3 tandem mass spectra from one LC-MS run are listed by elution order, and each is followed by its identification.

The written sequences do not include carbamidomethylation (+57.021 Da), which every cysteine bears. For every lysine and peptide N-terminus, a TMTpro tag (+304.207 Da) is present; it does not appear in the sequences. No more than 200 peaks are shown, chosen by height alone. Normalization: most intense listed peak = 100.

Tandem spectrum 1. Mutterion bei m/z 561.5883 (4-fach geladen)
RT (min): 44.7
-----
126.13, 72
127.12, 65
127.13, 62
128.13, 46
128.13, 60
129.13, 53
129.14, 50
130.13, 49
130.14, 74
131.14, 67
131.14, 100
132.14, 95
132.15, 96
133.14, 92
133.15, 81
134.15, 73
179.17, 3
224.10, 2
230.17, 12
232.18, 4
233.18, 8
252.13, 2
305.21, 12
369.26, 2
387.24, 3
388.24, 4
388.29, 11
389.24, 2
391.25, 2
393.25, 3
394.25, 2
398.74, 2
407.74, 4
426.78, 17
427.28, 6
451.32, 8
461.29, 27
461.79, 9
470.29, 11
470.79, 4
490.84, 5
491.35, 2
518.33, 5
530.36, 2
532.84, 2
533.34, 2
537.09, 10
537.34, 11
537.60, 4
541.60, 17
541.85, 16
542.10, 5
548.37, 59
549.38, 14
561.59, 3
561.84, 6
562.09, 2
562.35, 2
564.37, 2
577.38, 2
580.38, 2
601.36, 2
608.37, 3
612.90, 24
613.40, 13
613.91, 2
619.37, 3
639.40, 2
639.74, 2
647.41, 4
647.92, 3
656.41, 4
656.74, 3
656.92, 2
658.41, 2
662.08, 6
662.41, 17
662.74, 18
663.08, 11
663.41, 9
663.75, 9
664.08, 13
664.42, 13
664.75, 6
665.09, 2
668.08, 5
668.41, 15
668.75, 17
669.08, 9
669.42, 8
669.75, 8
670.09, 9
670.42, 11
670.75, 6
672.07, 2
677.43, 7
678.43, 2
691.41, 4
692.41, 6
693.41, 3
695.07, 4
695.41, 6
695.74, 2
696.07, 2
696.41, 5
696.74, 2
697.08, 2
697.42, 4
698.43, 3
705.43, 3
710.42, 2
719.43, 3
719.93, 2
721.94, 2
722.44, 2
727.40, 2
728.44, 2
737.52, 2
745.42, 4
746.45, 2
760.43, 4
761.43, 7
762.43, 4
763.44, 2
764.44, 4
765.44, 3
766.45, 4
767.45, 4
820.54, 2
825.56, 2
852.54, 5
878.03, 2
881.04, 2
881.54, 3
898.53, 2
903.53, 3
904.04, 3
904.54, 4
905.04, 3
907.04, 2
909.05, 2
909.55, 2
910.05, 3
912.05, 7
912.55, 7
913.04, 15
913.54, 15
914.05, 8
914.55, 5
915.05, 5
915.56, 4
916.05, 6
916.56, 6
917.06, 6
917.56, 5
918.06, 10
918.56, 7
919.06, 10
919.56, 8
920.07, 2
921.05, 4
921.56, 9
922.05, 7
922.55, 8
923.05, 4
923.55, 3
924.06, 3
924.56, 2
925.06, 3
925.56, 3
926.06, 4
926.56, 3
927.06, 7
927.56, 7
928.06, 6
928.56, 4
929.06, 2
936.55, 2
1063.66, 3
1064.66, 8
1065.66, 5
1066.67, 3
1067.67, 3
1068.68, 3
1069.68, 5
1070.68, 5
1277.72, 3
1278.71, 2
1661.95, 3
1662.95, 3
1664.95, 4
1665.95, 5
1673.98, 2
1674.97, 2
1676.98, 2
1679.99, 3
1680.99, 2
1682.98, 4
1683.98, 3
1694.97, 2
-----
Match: KDS(+79.97)PFKPK (prob. 99%)
Matched peaks: 131.14 = tag reporter | 132.15 = tag reporter | 132.14 = tag reporter | 133.14 = tag reporter | 133.15 = tag reporter | 130.14 = tag reporter | 134.15 = tag reporter | 126.13 = tag reporter | 131.14 = tag reporter | 127.12 = tag reporter | 127.13 = tag reporter | 128.13 = tag reporter | 548.37 = y2 | 129.13 = tag reporter | 129.14 = tag reporter | 130.13 = tag reporter | 128.13 = tag reporter | 461.29 = b3-H3PO4(2+) | 612.90 = y5(2+) | 426.78 = b2(2+) | 549.38 = y2 13C | 613.40 = y5(2+) 13C | 305.21 = intact tag | 537.34 = parent-H3PO4(4+) 13C | 537.09 = parent-H3PO4(4+) | 461.79 = b3-H3PO4(2+) 13C | 921.56 = b3-H3PO4 | 922.55 = b3-H3PO4 13C | 451.32 = y1 | 677.43 = int. PFK | 561.84 = parent(4+) 13C | 427.28 = b2(2+) 13C | 852.54 = b2 | 490.84 = y3(2+) | 537.60 = parent-H3PO4(4+) 13C2 | 647.41 = y6-H3PO4(2+) | 923.55 = b3-H3PO4 13C2 | 561.59 = parent(4+) | 647.92 = y6-H3PO4(2+) 13C | 678.43 = int. PFK 13C | 530.36 = y2-H2O | 369.26 = b1(2+) | 562.09 = parent(4+) 13C2 | 613.91 = y5(2+) 13C2 | 737.52 = b1 | 924.56 = b3-H3PO4 13C3 | 491.35 = y3(2+) 13C | 564.37 = y4(2+)

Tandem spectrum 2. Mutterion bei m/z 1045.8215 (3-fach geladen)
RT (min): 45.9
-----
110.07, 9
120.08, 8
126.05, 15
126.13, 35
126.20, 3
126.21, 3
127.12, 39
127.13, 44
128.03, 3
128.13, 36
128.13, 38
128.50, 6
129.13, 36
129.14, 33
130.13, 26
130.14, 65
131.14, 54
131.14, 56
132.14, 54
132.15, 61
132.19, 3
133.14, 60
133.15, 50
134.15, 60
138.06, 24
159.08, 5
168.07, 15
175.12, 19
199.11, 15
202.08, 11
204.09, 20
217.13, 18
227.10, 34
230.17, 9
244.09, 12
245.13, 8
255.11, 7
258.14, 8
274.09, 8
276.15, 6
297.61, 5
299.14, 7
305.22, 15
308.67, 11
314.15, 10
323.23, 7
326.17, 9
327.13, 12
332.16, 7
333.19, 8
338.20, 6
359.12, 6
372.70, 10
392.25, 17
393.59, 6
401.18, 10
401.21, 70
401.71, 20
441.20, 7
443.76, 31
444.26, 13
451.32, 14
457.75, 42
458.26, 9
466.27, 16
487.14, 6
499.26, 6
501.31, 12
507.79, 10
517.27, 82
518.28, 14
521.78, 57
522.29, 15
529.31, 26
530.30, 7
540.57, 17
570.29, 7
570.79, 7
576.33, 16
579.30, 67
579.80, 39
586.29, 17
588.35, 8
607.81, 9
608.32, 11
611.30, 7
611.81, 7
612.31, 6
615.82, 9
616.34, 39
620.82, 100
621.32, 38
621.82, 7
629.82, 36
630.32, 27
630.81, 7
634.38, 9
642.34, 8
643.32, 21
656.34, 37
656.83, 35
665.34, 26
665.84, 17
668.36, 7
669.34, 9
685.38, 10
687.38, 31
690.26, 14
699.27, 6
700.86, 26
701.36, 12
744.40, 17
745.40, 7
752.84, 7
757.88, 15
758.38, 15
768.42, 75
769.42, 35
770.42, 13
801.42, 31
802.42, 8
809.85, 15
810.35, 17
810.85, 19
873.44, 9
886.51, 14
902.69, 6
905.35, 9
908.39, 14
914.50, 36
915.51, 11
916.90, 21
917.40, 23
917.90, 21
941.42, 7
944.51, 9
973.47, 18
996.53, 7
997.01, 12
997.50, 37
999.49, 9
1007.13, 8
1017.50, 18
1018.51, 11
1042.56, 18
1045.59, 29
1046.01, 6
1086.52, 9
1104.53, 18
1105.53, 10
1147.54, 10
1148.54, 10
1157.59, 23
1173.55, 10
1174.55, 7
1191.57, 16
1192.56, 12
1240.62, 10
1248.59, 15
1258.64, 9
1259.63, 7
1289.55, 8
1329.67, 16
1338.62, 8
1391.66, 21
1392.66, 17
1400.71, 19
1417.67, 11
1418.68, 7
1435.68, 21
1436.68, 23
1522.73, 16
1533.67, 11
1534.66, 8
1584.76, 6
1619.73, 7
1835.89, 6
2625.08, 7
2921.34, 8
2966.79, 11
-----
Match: SHSAGGLQDTAANSPFSSGSSVTS(+79.97)PSGTR with an M+1 precursor (prob. 95%)
Matched peaks: 620.82 = b10-H2O(2+) | 517.27 = y5 | 401.21 = b6(2+) | 579.30 = b9(2+) | 130.14 = tag reporter | 132.15 = tag reporter | 133.14 = tag reporter | 134.15 = tag reporter | 521.78 = b8(2+) | 131.14 = tag reporter | 132.14 = tag reporter | 131.14 = tag reporter | 133.15 = tag reporter | 127.13 = tag reporter | 457.75 = b7(2+) | 127.12 = tag reporter | 616.34 = b3 | 579.80 = b9(2+) 13C | 621.32 = b10-H2O(2+) 13C | 128.13 = tag reporter | 656.34 = b11-H2O(2+) | 129.13 = tag reporter | 914.50 = b7 | 629.82 = b10(2+) | 128.13 = tag reporter | 656.83 = b11-H2O(2+) 13C | 126.13 = tag reporter | 129.14 = tag reporter | 687.38 = b4 | 801.42 = b6 | 630.32 = b10(2+) 13C | 130.13 = tag reporter | 529.31 = b2 | 700.86 = b12(2+) | 665.34 = b11(2+) | 1157.59 = b9 | 1436.68 = y15-H3PO4 13C | 1435.68 = y15-H3PO4 | 401.71 = b6(2+) 13C | 1400.71 = b12 | 175.12 = y1 | 810.85 = y16(2+) | 1104.53 = y12-H3PO4 | 1042.56 = b8 | 1017.50 = y11-H3PO4 | 217.13 = int. PF-CO | 665.84 = b11(2+) 13C | 586.29 = y6-H3PO4 | 744.40 = b5 | 392.25 = b1 | 1191.57 = y13-H3PO4 | 1329.67 = b11 | 1522.73 = y16-H3PO4 | 305.22 = intact tag | 758.38 = b13(2+) 13C | 757.88 = b13(2+) | 522.29 = b8(2+) 13C | 518.28 = y5 13C | 886.51 = a7 | 1192.56 = y13-H3PO4 13C | 501.31 = a2 | 244.09 = int. QD | 701.36 = b12(2+) 13C | 915.51 = b7 13C | 308.67 = b3(2+) | 1018.51 = y11-H3PO4 13C | 1533.67 = y15 | 202.08 = int. NS | 1240.62 = b10-H2O | 314.15 = int. SPF-H2O | 372.70 = b5(2+) | 1105.53 = y12-H3PO4 13C | 1258.64 = b10 | 110.07 = imm(H) | 873.44 = y9-H3PO4 | 458.26 = b7(2+) 13C | 1338.62 = y14-H3PO4 | 333.19 = y3 | 245.13 = int. PF | 120.08 = imm(F) | 802.42 = b6 13C | 588.35 = a3 | 1534.66 = y15 13C | 1289.55 = y13 | 570.29 = b9-H2O(2+) | 1259.63 = b10 13C | 621.82 = b10-H2O(2+) 13C2 | 745.40 = b5 13C | 332.16 = int. SPF | 299.14 = int. NSP | 570.79 = b9-NH3(2+) | 1584.76 = b14-NH3 | 499.26 = y5-H2O | 159.08 = int. SA

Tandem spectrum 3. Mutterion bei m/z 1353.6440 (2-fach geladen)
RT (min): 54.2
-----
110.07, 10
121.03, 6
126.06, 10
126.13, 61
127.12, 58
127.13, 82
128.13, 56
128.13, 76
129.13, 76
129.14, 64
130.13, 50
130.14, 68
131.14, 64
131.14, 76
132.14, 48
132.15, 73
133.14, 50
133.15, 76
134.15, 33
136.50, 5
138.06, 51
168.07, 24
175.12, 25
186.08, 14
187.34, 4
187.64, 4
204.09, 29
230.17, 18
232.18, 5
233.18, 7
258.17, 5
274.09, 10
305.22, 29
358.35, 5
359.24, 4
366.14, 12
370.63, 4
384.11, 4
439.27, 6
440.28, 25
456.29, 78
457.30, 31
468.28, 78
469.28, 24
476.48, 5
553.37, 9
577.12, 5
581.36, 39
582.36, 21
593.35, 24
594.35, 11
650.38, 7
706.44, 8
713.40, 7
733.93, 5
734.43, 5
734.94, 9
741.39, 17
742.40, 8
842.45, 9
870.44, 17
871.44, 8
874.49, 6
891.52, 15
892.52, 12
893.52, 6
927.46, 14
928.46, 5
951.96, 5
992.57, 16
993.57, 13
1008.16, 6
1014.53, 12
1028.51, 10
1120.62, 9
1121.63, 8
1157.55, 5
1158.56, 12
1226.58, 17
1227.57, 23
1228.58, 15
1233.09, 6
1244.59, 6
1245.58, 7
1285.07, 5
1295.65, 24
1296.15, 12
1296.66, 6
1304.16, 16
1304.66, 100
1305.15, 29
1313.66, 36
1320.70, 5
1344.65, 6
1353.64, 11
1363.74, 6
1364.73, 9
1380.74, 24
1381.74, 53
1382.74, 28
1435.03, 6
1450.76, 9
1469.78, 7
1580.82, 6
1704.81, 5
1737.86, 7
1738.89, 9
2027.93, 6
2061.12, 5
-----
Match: YLCEGTES(+79.97)PYQTGQLHPAIR with an M+2 precursor (prob. 95%)
Matched peaks: 127.13 = tag reporter | 468.28 = b1 | 456.29 = y4 | 129.13 = tag reporter | 131.14 = tag reporter | 133.15 = tag reporter | 128.13 = tag reporter | 132.15 = tag reporter | 130.14 = tag reporter | 129.14 = tag reporter | 131.14 = tag reporter | 126.13 = tag reporter | 127.12 = tag reporter | 128.13 = tag reporter | 1381.74 = y12 13C | 133.14 = tag reporter | 130.13 = tag reporter | 132.14 = tag reporter | 581.36 = b2 | 134.15 = tag reporter | 457.30 = y4 13C | 305.22 = intact tag | 1382.74 = y12 13C2 | 175.12 = y1 | 440.28 = a1 | 1380.74 = y12 | 593.35 = y5 | 469.28 = b1 13C | 1227.57 = b8-H3PO4 13C | 582.36 = b2 13C | 1226.58 = b8-H3PO4 | 870.44 = b4 | 741.39 = b3 | 992.57 = y9 | 1228.58 = b8-H3PO4 13C2 | 891.52 = y8 | 927.46 = b5 | 993.57 = y9 13C | 1158.56 = b7 13C | 892.52 = y8 13C | 594.35 = y5 13C | 1028.51 = b6 | 110.07 = imm(H) | 553.37 = a2 | 1120.62 = y10 | 842.45 = a4 | 742.40 = b3 13C | 871.44 = b4 13C | 1121.63 = y10 13C | 706.44 = y6 | 713.40 = a3 | 893.52 = y8 13C2 | 439.27 = y4-NH3 | 874.49 = y8-NH3 | 1157.55 = b7 | 928.46 = b5 13C | 359.24 = y3

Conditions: Sample species: Homo sapiens. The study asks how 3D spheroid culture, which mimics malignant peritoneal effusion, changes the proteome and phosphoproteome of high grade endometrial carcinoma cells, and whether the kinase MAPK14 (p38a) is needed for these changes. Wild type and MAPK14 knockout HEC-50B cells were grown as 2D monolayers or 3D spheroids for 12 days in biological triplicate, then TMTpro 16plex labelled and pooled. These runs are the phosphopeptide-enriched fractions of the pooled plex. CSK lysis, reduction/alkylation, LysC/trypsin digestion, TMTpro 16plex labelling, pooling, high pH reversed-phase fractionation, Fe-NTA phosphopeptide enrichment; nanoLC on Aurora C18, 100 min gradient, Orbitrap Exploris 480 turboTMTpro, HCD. Conditions of this sample: strain: HEC-50B; material: cells; time: 12 days culture; extract: phosphopeptides (Fe-NTA enrichment); mixed conditions: wild type and MAPK14 knockout, 2D monolayer and 3D spheroid; fraction: 3. Cleavage enzyme: trypsin. The instrument was Orbitrap Exploris 480, and the fragmentation method was HCD.